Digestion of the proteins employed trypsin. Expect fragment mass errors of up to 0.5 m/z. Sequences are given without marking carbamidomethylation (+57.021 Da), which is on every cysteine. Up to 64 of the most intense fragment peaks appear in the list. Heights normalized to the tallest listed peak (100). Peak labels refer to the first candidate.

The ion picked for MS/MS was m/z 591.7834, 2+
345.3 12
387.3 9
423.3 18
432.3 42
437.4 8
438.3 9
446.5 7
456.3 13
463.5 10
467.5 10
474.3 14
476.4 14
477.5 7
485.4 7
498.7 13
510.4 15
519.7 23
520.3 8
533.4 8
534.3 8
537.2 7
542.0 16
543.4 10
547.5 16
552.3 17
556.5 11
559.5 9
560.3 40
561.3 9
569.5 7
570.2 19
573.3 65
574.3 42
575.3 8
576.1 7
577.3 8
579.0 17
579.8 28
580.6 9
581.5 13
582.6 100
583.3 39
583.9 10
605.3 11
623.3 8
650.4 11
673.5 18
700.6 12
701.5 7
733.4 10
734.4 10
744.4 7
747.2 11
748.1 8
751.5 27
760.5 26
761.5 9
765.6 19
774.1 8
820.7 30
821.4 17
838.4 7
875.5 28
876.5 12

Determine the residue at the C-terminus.
K (lysine).

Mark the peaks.
345.3 [y3] | 432.3 [y4] | 560.3 [y5] | 673.5 [y6] | 760.5 [y7] | 875.5 [y8] | 438.3 [y8²⁺] | 423.3 [b4] | 623.3 [b6] | 751.5 [b7] | 838.4 [b8] | 605.3 [b6-H2O] | 733.4 [b7-H2O] | 821.4 [b8-NH3] | 582.6 [parent-H2O²⁺] | 561.3 [y5 13C] | 761.5 [y7 13C] | 876.5 [y8 13C]

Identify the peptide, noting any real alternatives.
SGYDSIQSPTK
Estimated probability: 99%